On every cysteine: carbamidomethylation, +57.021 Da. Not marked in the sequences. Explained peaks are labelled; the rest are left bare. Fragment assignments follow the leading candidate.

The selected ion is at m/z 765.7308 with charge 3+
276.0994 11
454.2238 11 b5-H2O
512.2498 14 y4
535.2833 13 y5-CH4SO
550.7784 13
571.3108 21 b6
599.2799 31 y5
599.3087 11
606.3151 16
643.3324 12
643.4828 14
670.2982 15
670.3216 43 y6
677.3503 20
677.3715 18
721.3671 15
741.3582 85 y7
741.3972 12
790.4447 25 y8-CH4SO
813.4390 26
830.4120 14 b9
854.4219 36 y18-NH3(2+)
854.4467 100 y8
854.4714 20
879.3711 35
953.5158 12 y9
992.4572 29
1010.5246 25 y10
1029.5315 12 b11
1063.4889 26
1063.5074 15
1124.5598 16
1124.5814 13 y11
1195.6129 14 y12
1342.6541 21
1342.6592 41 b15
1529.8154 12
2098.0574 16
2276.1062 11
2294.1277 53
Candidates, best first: {"VSIGDVSTAAQAANGVLAASFAM(+15.99)K": "confident, 99%"}
Explained intensity: 54%

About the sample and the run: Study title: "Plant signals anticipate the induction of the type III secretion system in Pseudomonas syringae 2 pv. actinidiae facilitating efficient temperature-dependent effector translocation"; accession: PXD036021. The sample was obtained from Pseudomonas syringae. Culture supernatants concentrated (3 kDa), acetone precipitated, solubilized in urea/thiourea/CHAPS, trypsin digested; micro-LC C18, TripleTOF 5600+, DDA and DIA (SWATH) label-free. Sample details: material: culture supernatant (secretome); medium: hrp-inducing minimal medium (HIM). Proteolytic enzyme: trypsin. The experiment used TripleTOF 5600 as its mass spectrometer.